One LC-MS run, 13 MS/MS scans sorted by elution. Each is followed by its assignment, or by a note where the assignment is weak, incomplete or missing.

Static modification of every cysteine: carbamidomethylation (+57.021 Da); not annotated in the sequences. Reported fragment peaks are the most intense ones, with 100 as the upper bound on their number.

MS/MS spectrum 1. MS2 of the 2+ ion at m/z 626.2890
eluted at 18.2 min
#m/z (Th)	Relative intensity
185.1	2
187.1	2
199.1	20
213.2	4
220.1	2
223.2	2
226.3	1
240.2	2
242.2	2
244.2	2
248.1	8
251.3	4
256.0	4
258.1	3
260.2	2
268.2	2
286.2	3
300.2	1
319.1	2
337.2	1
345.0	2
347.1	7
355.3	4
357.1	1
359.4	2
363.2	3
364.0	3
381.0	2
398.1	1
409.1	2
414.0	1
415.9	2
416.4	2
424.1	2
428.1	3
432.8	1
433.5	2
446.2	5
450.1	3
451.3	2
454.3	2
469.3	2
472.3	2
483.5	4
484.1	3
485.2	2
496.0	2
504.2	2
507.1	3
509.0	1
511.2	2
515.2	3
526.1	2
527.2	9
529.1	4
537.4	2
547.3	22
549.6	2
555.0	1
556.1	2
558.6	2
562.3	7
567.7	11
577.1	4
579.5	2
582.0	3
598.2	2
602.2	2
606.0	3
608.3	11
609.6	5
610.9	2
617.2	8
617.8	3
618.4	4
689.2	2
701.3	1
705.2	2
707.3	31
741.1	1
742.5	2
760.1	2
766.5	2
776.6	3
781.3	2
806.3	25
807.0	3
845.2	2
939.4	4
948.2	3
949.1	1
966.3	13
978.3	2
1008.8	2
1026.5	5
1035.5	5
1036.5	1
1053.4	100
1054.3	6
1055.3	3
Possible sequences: {"VVSCVCPSSEK": "confident, 99%"}
Formula: C50H86N14O19S2
Calculated mass: 1250.5635 Da
Observed mass: 1250.563 Da
Residues the ladder does not order: S9-K11
Identified fragments: 199.1 b2, 268.2 b3-H2O, 286.2 b3, 363.2 y3, 446.2 b4, 450.1 y4, 527.2 y9++ or b5-H2O, 547.3 y5, 567.7 y10-H2O++, 707.3 y6, 806.3 y7, 966.3 y8, 1035.5 y9-H2O, 1036.5 y9-H2O isotope, 1053.4 y9, 1054.3 y9 isotope

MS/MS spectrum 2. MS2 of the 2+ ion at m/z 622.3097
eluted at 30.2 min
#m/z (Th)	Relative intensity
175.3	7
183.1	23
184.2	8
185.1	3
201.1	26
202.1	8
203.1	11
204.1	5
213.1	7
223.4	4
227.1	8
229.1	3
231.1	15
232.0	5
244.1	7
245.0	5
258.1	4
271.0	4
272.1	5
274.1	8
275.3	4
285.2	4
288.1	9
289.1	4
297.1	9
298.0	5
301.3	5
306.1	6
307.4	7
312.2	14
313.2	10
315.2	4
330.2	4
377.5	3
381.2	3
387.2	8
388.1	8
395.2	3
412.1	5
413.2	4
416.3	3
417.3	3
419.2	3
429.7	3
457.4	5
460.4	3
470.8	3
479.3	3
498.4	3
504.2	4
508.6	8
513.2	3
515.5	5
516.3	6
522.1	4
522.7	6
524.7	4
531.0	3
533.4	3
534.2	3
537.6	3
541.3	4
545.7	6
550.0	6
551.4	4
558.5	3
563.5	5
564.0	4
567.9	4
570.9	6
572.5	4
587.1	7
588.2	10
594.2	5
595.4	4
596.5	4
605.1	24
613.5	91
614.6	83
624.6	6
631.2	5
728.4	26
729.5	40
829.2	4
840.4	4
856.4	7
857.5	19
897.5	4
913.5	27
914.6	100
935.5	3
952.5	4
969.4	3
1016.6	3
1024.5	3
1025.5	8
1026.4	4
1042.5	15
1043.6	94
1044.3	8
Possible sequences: {"VTEGQ[Deamidated]DPELVR": "leaning, 80%", "other": "doubtful, 20%"}
Observed mass: 1242.605 Da
Identified fragments: 175.3 y1, 183.1 b2-H2O, 201.1 b2, 274.1 y2, 312.2 b3-H2O, 330.2 b3, 387.2 b4 or y3, 595.4 y5-H2O, 631.2 b6, 728.4 y6 or b7, 857.5 y7 or b8, 914.6 y8, 952.5 b9-H2O, 1025.5 y9-H2O, 1026.4 y9-H2O isotope, 1043.6 y9

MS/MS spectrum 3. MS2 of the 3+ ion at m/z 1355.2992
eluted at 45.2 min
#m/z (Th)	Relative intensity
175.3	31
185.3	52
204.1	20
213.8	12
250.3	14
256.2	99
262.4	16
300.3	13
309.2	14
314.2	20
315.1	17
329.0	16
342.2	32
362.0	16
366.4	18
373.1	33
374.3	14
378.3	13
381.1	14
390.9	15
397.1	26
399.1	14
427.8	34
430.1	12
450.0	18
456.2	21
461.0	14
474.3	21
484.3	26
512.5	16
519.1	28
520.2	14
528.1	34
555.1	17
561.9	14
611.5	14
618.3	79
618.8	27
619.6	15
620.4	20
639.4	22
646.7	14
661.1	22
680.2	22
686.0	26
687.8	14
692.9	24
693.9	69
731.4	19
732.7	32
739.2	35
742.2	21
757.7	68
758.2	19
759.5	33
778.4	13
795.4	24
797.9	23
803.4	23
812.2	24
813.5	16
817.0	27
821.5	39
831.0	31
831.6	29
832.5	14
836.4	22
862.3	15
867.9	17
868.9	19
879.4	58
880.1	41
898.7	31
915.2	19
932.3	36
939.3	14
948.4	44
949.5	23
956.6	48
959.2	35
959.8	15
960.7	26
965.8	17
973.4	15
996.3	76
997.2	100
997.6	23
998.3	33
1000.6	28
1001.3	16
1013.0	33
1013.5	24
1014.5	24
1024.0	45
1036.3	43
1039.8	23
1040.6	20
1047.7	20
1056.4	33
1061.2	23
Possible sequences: {"LAAAQGQTSQGPTQDGGALETSPHEDEPRGDEPDVASVSR via the M+3 peak": "fairly confident, 90%"}
Formula: C165H262N52O68
Calculated mass: 4059.8642 Da
Observed mass: 4062.876 Da (M+3 peak)
Residues the ladder does not order: L1-A2, A4-G6, Q7-Q10, P12-D34, V35-V38
Identified fragments: 175.3 y1, 185.3 b2, 256.2 b3, 262.4 y2, 512.5 b6, 618.3 y6, 813.5 y8-NH3, 956.6 b10, 1013.5 b11

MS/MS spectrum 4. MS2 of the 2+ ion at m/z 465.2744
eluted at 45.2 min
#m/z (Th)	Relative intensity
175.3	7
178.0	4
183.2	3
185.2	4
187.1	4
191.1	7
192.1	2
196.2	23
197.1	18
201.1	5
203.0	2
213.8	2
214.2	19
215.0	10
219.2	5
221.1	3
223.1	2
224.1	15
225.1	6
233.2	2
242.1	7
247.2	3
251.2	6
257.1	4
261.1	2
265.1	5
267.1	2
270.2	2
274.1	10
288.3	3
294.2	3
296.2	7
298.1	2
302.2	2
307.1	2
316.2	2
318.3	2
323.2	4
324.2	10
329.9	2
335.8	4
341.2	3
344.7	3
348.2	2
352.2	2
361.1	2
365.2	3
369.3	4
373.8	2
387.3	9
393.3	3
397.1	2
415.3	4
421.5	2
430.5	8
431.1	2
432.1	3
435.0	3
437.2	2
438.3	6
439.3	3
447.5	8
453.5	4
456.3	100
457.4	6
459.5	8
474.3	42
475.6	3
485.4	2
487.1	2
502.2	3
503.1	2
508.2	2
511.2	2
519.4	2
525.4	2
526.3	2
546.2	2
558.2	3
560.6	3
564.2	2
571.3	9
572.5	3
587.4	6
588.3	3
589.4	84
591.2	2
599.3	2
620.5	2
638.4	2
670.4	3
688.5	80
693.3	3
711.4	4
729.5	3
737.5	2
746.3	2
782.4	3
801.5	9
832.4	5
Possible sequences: {"QLVDSIVR": "confident, 99%"}
Formula: C40H72N12O13
Calculated mass: 928.5342 Da
Observed mass: 928.534 Da
Residues the ladder does not order: V7-R8
Identified fragments: 214.2 a2, 224.1 b2-H2O, 242.1 b2, 274.1 y2, 324.2 b3-NH3, 341.2 b3, 369.3 y3-H2O, 387.3 y3, 438.3 b4-H2O, 474.3 y4, 525.4 b5-H2O, 526.3 b5-NH3, 571.3 y5-H2O, 572.5 y5-H2O isotope, 589.4 y5, 638.4 b6-H2O, 688.5 y6, 737.5 b7-H2O, 801.5 y7

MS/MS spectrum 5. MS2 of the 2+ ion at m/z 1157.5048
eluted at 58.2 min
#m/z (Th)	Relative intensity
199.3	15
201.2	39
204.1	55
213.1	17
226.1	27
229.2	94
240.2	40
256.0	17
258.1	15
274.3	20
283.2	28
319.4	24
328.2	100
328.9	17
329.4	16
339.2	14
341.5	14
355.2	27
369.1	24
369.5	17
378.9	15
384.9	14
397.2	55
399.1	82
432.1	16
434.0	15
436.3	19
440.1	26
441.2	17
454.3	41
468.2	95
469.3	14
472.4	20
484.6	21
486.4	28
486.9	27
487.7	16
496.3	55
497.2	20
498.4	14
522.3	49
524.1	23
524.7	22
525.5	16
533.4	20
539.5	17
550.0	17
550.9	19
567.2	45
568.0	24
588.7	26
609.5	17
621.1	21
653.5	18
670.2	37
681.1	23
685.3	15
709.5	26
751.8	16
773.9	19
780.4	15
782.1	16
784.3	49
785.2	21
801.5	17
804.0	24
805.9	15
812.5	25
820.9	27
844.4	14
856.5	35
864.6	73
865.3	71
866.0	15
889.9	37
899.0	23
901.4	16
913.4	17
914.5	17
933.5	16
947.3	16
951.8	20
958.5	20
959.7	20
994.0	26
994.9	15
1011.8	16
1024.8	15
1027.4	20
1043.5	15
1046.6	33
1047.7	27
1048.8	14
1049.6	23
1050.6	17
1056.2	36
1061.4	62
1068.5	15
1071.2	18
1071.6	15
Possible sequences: {"DLVASVPDMQGDGEDNHVDGDK via the M+1 peak": "fairly confident, 95%"}
Formula: C93H145N27O40S
Calculated mass: 2311.9863 Da
Observed mass: 2312.995 Da (M+1 peak)
Residues the ladder does not order: D1-L2, P7-D15, D19-K22
Identified fragments: 201.2 a2, 229.2 b2, 328.2 b3, 399.1 b4, 434.0 y4, 468.2 b5-H2O, 469.3 b5-H2O isotope, 486.4 b5, 533.4 y5, 567.2 b6-H2O, 670.2 y6, 784.3 y7, 785.2 y7 isotope, 865.3 y16++

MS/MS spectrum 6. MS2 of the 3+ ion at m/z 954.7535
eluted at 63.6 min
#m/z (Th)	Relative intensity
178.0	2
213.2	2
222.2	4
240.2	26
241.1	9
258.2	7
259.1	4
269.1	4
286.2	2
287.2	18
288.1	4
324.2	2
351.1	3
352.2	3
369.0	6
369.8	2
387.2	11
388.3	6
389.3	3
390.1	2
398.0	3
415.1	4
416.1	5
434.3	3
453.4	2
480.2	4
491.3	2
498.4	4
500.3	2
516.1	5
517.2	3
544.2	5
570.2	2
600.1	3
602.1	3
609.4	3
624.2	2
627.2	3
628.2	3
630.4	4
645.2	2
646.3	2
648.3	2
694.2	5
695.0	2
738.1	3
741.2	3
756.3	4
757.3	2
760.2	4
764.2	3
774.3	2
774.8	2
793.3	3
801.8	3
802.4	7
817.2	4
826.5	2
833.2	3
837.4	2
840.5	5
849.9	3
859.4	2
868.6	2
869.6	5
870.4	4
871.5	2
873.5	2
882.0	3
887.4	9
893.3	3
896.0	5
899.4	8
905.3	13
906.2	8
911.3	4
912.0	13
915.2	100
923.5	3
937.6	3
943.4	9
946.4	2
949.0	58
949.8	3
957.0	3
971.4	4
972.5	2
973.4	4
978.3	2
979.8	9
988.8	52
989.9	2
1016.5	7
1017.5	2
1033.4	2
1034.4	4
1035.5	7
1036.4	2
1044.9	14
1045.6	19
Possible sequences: {"EKEEEELFPESERPEMLSEQEHM": "confident, 99%"}
Formula: C120H184N30O47S2
Calculated mass: 2861.2372 Da
Observed mass: 2861.239 Da
Residues the ladder does not order: P9-E19
Identified fragments: 240.2 b2-H2O, 258.2 b2, 287.2 y2, 387.2 b3, 416.1 y3, 544.2 y4, 627.2 b5-H2O, 756.3 b6-H2O, 774.3 b6, 887.4 b7, 899.4 b22-H2O+++ or b22-NH3+++, 905.3 b22+++, 912.0 y22+++, 915.2 y15++, 949.0 precursor-H2O+++, 979.8 y16-H2O++ or y16-NH3++, 988.8 y16++, 1016.5 b8-H2O, 1034.4 b8, 1044.9 y17++

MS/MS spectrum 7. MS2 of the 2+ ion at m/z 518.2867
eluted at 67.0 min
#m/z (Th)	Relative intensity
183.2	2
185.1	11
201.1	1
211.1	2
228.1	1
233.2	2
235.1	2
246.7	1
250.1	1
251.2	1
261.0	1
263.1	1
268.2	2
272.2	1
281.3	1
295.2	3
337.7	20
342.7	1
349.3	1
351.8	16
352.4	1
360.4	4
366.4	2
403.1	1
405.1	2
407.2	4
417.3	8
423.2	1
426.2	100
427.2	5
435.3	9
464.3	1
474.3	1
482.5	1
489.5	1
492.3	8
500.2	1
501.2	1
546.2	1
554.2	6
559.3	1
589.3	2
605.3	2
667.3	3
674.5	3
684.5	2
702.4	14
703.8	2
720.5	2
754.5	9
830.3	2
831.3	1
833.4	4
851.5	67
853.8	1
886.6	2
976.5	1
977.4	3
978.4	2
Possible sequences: {"AIPSLHGPLM": "confident, 99%"}
Formula: C47H78N12O12S
Calculated mass: 1034.5583 Da
Observed mass: 1034.559 Da
Residues the ladder does not order: A1-I2, P8-M10
Identified fragments: 185.1 b2, 360.4 y3, 417.3 y4, 426.2 y8++, 554.2 y5, 667.3 y6, 754.5 y7, 833.4 y8-H2O, 851.5 y8

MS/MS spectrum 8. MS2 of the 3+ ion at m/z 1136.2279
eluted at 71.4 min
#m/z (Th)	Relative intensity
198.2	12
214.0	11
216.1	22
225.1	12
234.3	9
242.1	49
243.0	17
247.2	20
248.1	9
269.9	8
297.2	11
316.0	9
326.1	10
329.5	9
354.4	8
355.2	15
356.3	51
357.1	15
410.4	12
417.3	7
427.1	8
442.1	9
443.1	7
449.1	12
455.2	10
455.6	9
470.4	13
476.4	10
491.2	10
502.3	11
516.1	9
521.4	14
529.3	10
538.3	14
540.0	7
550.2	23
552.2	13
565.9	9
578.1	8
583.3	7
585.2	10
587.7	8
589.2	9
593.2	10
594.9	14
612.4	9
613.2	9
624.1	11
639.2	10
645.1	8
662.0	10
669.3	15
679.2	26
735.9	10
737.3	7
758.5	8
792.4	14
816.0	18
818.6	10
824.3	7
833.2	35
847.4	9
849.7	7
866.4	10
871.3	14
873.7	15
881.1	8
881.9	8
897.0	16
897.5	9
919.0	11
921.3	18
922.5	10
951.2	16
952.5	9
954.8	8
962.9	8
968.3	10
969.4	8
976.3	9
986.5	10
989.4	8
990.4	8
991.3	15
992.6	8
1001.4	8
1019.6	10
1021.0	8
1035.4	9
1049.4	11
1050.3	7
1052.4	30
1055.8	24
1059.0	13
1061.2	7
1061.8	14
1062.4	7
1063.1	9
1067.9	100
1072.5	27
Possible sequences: {"LQNVTISQLFKPEDKPEQEEMEIETSQSK via the M+1 peak": "tentative, 55%", "LQNVTISQLFKPEDKPEQ[Deamidated]EEMEIETSQSK": "doubtful, 30%", "other": "doubtful, 15%"}
Observed mass: 3405.662 Da (M+1 peak)
Identified fragments (best match): 214.0 a2, 225.1 b2-NH3 or y4++, 234.3 y2, 242.1 b2, 356.3 b3, 357.1 b3 isotope, 449.1 y4, 455.2 b4, 538.3 b5-H2O, 550.2 y5, 669.3 b6, 679.2 y6, 792.4 y7, 833.2 y14++, 897.0 y15++, 921.3 y8, 922.5 y8 isotope, 1052.4 y9, 1067.9 y18++

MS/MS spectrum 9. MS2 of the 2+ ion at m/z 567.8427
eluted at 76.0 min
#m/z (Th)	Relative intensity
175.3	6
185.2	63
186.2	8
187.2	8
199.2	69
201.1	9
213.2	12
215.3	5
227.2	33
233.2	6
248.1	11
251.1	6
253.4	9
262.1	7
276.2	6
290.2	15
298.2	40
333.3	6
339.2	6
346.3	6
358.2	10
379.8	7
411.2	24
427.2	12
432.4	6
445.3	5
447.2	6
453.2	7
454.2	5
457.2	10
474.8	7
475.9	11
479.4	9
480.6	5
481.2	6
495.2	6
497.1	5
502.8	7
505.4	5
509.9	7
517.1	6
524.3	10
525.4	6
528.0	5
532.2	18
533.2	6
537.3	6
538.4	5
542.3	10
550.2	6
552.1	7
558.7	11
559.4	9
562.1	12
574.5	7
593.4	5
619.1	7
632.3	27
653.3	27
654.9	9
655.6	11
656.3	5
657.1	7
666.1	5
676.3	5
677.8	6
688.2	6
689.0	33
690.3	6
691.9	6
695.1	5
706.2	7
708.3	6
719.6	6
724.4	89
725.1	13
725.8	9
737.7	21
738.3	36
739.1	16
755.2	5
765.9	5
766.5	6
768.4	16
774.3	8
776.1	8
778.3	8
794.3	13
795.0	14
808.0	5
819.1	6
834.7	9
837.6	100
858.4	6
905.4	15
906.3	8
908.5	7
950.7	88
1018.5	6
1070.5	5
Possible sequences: {"ALLLAEIYTK": "confident, 99%"}
Formula: C54H91N11O15
Calculated mass: 1133.6696 Da
Observed mass: 1133.671 Da
Residues the ladder does not order: I7-Y8, T9-K10
Identified fragments: 185.2 b2, 248.1 y2, 298.2 b3, 411.2 y3 or b4, 475.9 y8++, 524.3 y4, 532.2 y9++, 558.7 precursor-H2O++, 593.4 b6-H2O, 653.3 y5, 724.4 y6, 837.6 y7, 950.7 y8

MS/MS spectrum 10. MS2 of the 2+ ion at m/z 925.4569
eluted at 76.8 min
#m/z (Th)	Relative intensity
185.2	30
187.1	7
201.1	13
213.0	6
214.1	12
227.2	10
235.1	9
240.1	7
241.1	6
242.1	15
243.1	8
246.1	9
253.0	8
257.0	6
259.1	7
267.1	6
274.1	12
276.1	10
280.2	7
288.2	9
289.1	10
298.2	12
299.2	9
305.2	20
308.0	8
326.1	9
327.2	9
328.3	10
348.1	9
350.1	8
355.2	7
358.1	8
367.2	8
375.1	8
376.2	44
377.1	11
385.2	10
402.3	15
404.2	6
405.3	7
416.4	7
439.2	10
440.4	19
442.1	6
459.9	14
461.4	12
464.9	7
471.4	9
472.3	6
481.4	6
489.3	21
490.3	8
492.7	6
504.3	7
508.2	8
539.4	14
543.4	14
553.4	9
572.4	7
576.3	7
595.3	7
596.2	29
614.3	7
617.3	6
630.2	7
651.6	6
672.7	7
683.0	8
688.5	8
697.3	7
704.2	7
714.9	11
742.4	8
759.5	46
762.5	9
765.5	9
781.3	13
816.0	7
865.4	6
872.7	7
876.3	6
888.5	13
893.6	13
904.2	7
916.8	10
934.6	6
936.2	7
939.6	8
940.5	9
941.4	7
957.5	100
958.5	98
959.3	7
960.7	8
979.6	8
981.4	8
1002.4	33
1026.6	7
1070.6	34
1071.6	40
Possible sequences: {"SCGAIQYIPTELDQVR": "confident, 99%"}
Formula: C79H128N22O27S
Calculated mass: 1848.9040 Da
Observed mass: 1848.899 Da
Residues the ladder does not order: S1-G3, P9-T10, L12-D13, V15-R16
Identified fragments: 274.1 y2, 305.2 b3, 348.1 a4, 358.1 b4-H2O, 376.2 b4, 377.1 b4 isotope, 385.2 y3-NH3, 402.3 y3, 461.4 a5, 489.3 b5, 490.3 b5 isotope, 617.3 b6, 630.2 y5, 742.4 y6-NH3, 759.5 y6, 876.3 b8-NH3, 893.6 b8, 939.6 y8-H2O, 940.5 y8-NH3, 957.5 y8, 1070.6 y9

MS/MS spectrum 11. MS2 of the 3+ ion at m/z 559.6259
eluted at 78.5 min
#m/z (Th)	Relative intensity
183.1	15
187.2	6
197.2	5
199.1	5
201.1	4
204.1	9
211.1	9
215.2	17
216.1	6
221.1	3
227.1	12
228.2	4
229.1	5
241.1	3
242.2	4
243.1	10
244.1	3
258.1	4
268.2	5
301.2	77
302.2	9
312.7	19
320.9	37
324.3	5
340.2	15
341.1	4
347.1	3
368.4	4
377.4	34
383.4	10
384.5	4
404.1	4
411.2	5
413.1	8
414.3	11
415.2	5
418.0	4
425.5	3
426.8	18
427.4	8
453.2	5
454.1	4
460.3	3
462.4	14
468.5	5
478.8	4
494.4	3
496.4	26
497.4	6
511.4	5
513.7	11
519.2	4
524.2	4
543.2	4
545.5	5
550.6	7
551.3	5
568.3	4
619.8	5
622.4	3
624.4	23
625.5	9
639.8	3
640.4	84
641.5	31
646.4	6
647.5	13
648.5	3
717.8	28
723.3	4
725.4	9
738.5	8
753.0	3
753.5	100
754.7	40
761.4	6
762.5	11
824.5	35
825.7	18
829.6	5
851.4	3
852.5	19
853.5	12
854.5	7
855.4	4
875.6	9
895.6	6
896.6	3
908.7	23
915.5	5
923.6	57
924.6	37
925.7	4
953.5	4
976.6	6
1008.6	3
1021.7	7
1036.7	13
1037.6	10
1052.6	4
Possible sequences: {"VAPEN[Deamidated]QLTAQSPPAPR": "doubtful, 35%", "VAPENQLTAQ[Deamidated]SPPAPR": "doubtful, 25%", "VAPENQ[Deamidated]LTAQSPPAPR": "doubtful, 25%", "other": "doubtful, 15%"}
Observed mass: 1675.856 Da
Identified fragments (best match): 268.2 b3, 312.7 y6++, 320.9 b6++, 624.4 y6, 625.5 y6 isotope, 640.4 b6, 641.5 b6 isotope, 753.5 b7, 754.7 b7 isotope

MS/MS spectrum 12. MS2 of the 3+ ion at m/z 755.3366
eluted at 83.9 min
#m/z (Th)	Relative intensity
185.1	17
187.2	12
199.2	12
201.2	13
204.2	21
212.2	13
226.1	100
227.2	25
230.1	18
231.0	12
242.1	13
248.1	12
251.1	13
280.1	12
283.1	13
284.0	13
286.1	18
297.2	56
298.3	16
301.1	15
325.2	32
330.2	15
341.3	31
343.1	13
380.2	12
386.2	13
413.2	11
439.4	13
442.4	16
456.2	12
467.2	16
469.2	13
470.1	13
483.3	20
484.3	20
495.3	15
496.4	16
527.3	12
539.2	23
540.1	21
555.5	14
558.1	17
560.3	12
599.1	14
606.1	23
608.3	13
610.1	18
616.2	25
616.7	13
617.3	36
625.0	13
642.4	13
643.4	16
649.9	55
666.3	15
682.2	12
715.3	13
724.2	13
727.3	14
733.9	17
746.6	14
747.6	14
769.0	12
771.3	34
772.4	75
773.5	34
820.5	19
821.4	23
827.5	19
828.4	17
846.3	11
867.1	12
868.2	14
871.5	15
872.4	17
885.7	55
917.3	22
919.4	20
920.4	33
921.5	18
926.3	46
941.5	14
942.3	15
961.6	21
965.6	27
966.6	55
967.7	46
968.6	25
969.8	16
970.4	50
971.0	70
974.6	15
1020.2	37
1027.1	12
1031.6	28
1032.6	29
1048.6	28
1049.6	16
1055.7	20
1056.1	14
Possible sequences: {"KMFDKGPDQTTDDADDAAGHK via the M+1 peak": "fairly confident, 90%"}
Formula: C93H143N27O37S
Calculated mass: 2261.9859 Da
Observed mass: 2262.988 Da (M+1 peak)
Residues the ladder does not order: K1-D4, K5-D8, Q9-T10, T11-D16, G19-K21
Identified fragments: 242.1 b2-H2O or y5++, 341.3 y3, 483.3 y5, 558.1 y11++, 871.5 y17++, 919.4 b8, 926.3 b17++

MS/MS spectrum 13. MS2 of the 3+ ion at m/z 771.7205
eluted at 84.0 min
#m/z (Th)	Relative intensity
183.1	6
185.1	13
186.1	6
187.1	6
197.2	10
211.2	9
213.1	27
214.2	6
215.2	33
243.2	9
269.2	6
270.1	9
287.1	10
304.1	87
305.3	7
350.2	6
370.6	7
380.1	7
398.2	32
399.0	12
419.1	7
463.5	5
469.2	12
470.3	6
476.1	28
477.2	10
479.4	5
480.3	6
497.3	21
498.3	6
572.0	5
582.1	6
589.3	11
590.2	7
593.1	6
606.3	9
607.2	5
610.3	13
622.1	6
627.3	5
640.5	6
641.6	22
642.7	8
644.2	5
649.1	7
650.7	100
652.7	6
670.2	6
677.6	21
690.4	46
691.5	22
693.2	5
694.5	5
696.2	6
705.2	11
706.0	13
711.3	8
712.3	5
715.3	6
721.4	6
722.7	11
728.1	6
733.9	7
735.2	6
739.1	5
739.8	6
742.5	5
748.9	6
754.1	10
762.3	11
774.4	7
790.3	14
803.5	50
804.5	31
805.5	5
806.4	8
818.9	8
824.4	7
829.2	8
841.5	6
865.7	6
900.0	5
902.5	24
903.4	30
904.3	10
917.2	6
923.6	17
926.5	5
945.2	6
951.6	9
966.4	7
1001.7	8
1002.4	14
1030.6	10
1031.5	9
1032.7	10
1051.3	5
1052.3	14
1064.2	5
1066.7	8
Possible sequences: {"LPVLCMDISHDGALIATGSADR via the M+1 peak": "confident, 99%"}
Formula: C97H162N28O33S2
Calculated mass: 2311.1301 Da
Observed mass: 2312.140 Da (M+1 peak)
Residues the ladder does not order: L1-P2, L4-D7, I8-D11, G12-A13, I15-A16, T17-R22
Identified fragments: 183.1 a2, 211.2 b2, 304.1 y6++, 606.3 y6, 641.6 b11++, 705.2 b13++, 742.5 y15++, 762.3 b14++, 790.3 y8, 829.2 b7, 903.4 y9, 1002.4 y19++

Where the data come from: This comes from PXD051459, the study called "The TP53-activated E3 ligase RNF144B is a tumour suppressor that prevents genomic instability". Sample organism: Mus musculus. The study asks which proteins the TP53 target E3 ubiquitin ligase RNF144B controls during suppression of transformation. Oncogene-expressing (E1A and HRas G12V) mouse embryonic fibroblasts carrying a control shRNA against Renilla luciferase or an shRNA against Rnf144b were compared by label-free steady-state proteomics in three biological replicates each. Experimental condition: material: oncogene-expressing (E1A, HRas G12V) mouse embryonic fibroblasts; genotype: control shRNA (Renilla); medium: DMEM with 10% FBS. Digestion protease: trypsin. Instrument used: Orbitrap Eclipse. Fragmentation used: HCD. Fragment masses are of low resolution, good to about 0.5 m/z.